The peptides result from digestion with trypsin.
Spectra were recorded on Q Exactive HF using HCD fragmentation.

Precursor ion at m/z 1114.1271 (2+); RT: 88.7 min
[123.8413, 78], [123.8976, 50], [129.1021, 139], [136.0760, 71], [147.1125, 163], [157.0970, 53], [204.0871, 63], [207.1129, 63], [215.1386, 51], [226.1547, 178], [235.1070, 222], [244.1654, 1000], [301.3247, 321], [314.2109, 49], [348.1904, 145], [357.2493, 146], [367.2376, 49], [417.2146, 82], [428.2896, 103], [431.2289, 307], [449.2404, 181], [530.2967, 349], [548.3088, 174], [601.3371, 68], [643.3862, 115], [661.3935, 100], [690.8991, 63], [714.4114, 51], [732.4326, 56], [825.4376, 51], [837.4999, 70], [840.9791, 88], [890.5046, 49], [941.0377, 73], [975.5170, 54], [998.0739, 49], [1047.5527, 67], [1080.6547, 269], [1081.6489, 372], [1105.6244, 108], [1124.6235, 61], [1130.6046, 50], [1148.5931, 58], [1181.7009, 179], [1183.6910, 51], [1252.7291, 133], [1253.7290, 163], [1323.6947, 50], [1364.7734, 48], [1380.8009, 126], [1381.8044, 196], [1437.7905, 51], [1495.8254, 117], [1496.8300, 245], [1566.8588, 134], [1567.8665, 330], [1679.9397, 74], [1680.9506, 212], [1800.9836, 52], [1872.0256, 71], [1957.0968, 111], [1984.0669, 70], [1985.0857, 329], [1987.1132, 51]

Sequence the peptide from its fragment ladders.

The neutral mass of the precursor (m/z 1114.1271, 2+) is 2226.240 Da.

y series, read from the C-terminus, beginning at water plus a proton (19.018):
y1 147.1125: +128.0947 = K
y2 244.1654: +97.0529 = P
y3 357.2493: +113.0839 = L/I
y4 428.2896: +71.0403 = A
y 1080.6547: +652.3651 = an unassigned stretch
y 1181.7009: +101.0462 = T
y 1252.7291: +71.0282 = A
y 1380.8009: +128.0718 = Q
y 1495.8254: +115.0245 = D
y 1566.8588: +71.0334 = A
y 1679.9397: +113.0809 = L/I
MH+ - last y ion: 547.31 = an unassigned stretch

b ladder as read from the N-terminus, with a proton (1.007) as the base:
b2 235.1070: +234.0997 = possibly A + Y, or F + S, or H + P
b3 348.1904: +113.0834 = L/I
b4 449.2404: +101.0500 = T
b5 548.3088: +99.0684 = V
b6 661.3935: +113.0847 = L/I
b7 732.4326: +71.0391 = A
b9 975.5170: +243.0844 = possibly D + Q, or E + N, or G + W

Result: (234.0997 Da)LTVLADQAT(652.3651 Da)ALPK, incomplete where a mass is shown. Any L could be I.

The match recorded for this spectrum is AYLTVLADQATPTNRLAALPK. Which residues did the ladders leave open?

- AY: calculated 234.100, observed 234.0997
- PTNRLA: calculated 652.366, observed 652.3651
Peptide mass: 2226.237 Da (calculated).

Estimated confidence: confident, 99%
Assignments: y1-18 = 129.1021; immonium Y = 136.0760; y1 = 147.1125; a2 = 207.1129; int(LT) = 215.1386; y2-18 = 226.1547; b2 = 235.1070; y2 = 244.1654; b3 = 348.1904; y3 = 357.2493; y4 = 428.2896; b4-18 = 431.2289; b4 = 449.2404; b5-18 = 530.2967; b5 = 548.3088; b6-18 = 643.3862; b6 = 661.3935; y13^2 = 690.8991; b7-18 = 714.4114; b7 = 732.4326; b9 = 975.5170; y10 = 1080.6547; precursor-17^2 = 1105.6244; y11 = 1181.7009; y12 = 1252.7291; y12 M+1 = 1253.7290; y13 = 1380.8009; y13 M+1 = 1381.8044; y14 = 1495.8254; y15 = 1566.8588; y16 = 1679.9397; b19 = 1984.0669